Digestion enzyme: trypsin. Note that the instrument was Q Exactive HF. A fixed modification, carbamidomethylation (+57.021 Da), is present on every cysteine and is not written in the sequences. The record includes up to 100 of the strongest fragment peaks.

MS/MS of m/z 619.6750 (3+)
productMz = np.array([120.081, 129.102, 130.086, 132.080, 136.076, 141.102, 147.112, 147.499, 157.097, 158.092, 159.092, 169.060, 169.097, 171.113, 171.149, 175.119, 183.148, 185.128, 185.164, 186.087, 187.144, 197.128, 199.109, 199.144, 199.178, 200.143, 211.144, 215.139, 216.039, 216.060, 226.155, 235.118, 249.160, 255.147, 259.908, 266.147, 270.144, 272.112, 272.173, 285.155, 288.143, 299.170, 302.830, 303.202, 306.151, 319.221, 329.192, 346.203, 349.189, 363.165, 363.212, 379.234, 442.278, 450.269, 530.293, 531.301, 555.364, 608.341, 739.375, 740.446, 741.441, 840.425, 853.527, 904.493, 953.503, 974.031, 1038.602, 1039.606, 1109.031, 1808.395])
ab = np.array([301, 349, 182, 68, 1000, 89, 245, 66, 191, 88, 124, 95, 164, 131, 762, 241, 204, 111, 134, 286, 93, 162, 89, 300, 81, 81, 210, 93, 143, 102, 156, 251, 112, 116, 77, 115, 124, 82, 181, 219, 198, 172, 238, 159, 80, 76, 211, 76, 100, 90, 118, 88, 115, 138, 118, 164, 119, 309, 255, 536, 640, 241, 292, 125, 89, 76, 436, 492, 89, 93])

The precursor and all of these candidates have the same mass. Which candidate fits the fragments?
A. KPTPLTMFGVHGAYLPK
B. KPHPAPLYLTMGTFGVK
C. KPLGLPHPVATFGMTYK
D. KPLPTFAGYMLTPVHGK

Choice B (KPHPAPLYLTMGTFGVK).

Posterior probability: 99%
Explained peaks: 120.08 (F immonium); 129.10 (y1-H2O); 130.09 (y1-NH3); 136.08 (Y immonium); 147.11 (y1); 226.16 (b2); 266.15 (internal PAP); 303.20 (y3); 363.17 (internal GTFG); 363.21 (b3); 379.23 (internal PAPL); 450.27 (y4); 531.30 (b5); 608.34 (y6); 739.38 (y7); 741.44 (b7); 840.43 (y8); 904.49 (b8); 953.50 (y9)
Likely also present: VVGQLGQILGPR (2+), giving 175.12 (y1); 199.14 (b2); 272.17 (y2); 329.19 (y3); 442.28 (y4); 853.53 (y8); 1038.60 (y10)